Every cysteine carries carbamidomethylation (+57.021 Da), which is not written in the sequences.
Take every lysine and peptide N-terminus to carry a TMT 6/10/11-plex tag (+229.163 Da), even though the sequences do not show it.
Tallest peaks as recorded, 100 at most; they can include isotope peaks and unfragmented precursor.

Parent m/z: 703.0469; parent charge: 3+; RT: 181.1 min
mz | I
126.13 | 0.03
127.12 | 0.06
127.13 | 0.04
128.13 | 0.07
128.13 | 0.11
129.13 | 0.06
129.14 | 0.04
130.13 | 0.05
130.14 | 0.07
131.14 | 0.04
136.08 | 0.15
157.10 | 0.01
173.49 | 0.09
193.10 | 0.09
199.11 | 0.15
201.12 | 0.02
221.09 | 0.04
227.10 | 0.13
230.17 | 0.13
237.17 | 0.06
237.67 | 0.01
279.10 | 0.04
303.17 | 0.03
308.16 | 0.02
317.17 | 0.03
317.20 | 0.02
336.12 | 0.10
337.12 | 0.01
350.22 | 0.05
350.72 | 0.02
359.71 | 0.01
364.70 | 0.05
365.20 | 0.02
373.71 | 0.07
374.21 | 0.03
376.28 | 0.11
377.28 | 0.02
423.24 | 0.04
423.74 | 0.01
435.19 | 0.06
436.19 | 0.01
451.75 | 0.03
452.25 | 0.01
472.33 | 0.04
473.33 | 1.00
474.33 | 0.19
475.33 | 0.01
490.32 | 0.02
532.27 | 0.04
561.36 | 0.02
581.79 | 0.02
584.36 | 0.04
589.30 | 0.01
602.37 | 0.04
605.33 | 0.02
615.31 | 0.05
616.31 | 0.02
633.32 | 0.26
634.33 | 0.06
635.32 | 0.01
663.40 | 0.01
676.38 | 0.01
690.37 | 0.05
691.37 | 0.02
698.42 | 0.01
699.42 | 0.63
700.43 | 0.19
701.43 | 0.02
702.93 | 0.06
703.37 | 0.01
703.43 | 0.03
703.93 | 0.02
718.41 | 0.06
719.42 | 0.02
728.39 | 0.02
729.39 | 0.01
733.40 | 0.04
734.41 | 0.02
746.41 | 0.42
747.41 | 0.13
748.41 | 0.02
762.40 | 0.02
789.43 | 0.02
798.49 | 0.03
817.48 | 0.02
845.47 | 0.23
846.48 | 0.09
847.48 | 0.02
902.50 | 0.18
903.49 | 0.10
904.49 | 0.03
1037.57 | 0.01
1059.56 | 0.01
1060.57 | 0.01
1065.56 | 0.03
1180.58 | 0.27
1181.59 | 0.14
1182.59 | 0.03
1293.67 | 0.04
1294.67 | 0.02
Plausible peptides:
1. SPFEVNVGMALGDANK [fairly confident]
Modified residues: only the fixed ones; Molecular formula: C87[13C]8H153N21[15N]2O28S; Calculated mass: 2106.1185 Da; Error: +0.2 ppm; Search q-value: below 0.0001; Measured neutral mass: 2106.119 Da; Order not fixed by the main ion series: P2-E4, N6-G8, M9-L11
Fragment assignments: 376.28 -> y1, 490.32 -> y2, 561.36 -> y3, 676.38 -> y4, 733.40 -> y5, 317.20 -> b1, 690.37 -> b4, 789.43 -> b5, 1059.56 -> b8, 230.17 -> intact tag, 126.13 -> reporter ion, 127.12 -> reporter ion, 127.13 -> reporter ion, 128.13 -> reporter ion, 128.13 -> reporter ion, 129.13 -> reporter ion, 129.14 -> reporter ion, 130.13 -> reporter ion, 130.14 -> reporter ion, 131.14 -> reporter ion, 377.28 -> y1+i, 691.37 -> b4+i, 734.41 -> y5+i, 1060.57 -> b8+i

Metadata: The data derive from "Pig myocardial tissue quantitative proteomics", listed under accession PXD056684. The sample material stems from Sus scrofa domesticus. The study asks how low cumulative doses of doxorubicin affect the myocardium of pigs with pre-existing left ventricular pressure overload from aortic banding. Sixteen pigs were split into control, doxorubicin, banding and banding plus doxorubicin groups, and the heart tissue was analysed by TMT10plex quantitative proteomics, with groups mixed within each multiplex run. Conditions of this sample: strain: Large White; material: myocardial tissue. The sample was digested using trypsin. Which instrument and fragmentation? Orbitrap Fusion and HCD.